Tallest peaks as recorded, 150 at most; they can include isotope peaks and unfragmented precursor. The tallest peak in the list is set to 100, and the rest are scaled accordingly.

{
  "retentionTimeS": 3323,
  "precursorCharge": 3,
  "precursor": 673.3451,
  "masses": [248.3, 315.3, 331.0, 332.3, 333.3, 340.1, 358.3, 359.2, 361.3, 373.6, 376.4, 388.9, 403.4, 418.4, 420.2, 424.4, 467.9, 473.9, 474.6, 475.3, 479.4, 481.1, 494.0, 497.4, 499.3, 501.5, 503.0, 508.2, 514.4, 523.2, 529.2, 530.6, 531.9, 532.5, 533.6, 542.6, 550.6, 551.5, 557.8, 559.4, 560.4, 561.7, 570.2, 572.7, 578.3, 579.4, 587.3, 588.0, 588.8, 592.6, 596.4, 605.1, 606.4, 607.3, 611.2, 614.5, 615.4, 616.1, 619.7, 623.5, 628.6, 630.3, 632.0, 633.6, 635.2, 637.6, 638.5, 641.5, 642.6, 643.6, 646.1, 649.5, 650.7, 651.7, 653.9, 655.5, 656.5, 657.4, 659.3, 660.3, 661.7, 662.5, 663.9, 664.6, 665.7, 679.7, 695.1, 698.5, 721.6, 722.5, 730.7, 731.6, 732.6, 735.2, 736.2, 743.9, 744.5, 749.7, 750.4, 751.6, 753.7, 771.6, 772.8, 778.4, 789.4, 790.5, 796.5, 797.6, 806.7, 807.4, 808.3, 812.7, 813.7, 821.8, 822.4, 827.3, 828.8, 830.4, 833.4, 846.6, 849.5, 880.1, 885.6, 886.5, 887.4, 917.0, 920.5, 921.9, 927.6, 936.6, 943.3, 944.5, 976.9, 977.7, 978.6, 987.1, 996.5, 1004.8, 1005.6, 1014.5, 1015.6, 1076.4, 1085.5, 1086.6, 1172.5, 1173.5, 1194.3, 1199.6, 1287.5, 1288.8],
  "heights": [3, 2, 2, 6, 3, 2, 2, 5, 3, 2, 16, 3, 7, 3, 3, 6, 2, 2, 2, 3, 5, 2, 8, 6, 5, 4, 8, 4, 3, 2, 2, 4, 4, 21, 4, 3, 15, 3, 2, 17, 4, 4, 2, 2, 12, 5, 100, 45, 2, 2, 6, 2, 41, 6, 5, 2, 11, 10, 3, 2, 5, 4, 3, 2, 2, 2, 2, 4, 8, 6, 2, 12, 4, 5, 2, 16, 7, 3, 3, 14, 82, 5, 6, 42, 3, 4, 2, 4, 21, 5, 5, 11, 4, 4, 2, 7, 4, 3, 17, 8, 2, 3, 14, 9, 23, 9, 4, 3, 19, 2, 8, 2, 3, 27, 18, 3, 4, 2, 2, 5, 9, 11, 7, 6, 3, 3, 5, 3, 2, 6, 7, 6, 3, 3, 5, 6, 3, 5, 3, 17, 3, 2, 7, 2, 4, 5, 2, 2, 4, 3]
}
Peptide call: LGAFGLTEPGAGTDAQGVQTK (confidence 99%)
Modified residues: none; Elemental formula: C87H140N24O31; Bond coverage: 8 of 20; Order not shown by the fragments: L1-L6, T7-E8, P9-A11, G12-T13, A15-Q16, Q19-K21
Fragment matches: 606.4 = y13-H2O^2 | 821.8 = b18^2 | 789.4 = b8 | 721.6 = y15-H2O^2 | 532.5 = y5 | 806.7 = y17-H2O^2 | 559.4 = b6 | 1014.5 = b11 | 376.4 = y3 | 772.8 = b17^2 | 660.3 = y6 or b7 | 615.4 = y13^2 | 880.1 = y18-H2O^2 | 731.6 = y7 | 790.5 = b8 M+1 | 560.4 = b6 M+1 | 732.6 = y7 M+1 | 533.6 = y5 M+1 | 1172.5 = b13 | 475.3 = y4 | 1015.6 = b11 M+1

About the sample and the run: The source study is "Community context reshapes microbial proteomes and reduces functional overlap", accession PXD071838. Enzymatic digestion was performed using trypsin. Acquired with CID fragmentation. Fragment masses are of low resolution, good to about 0.5 m/z.